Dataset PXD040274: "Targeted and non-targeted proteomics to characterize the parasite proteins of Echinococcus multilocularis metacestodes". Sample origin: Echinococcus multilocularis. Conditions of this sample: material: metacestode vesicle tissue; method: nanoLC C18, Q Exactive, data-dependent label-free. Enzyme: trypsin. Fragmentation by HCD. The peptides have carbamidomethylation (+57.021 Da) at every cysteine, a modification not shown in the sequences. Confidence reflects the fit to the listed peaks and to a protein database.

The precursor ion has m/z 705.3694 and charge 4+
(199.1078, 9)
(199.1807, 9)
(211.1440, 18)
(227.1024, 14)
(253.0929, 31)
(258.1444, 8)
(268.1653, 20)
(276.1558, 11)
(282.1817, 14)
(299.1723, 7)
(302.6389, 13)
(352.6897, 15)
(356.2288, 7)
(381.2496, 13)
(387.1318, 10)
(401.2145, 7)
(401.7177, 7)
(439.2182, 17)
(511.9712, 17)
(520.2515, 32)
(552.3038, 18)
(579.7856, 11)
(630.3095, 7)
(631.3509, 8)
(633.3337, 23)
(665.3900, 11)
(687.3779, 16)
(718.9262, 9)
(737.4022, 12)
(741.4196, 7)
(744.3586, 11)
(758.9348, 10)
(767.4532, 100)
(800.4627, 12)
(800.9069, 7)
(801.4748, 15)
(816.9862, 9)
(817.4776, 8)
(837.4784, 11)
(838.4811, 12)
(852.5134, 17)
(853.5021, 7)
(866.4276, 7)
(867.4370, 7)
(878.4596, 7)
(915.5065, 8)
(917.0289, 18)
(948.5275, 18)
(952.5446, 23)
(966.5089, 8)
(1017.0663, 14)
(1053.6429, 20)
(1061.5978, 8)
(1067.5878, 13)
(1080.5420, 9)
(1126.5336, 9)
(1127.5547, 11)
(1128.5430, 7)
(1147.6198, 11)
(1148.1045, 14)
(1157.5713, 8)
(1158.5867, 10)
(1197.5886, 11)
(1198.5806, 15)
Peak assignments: 718.93 -> y12++ | 767.45 -> y13++ +P | 511.97 -> y13+++ | 816.99 -> y14++ +V | 852.51 -> y15++ +A | 917.03 -> y16++ +E | 952.54 -> y17++ +A | 1017.07 -> y18++ +E | 1067.59 -> y19++ +T | 878.46 -> y23+++ | 299.17 -> b3 +ANL | 758.93 -> y13-NH3++ | 268.17 -> internal-AVP | 387.13 -> internal-PEC
Peptide call: ANLPECTEAEAVPGHSRPFLLQLLR - probable, 90%
Mods: only the fixed ones | Molecular formula: C124H200N36O37S | Mass error: -3.9 ppm | Matched intensity: 31% | Backbone bonds with an ion: 10 of 24 | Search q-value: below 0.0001 | From protein: Signal recognition particle subunit SRP68 (EmuJ_000462800, A0A068XYV3) | Species: Echinococcus multilocularis | Observed mass: 2817.448 Da | Residues whose order the peaks leave open: A1-N2, P4-C6, G14-R25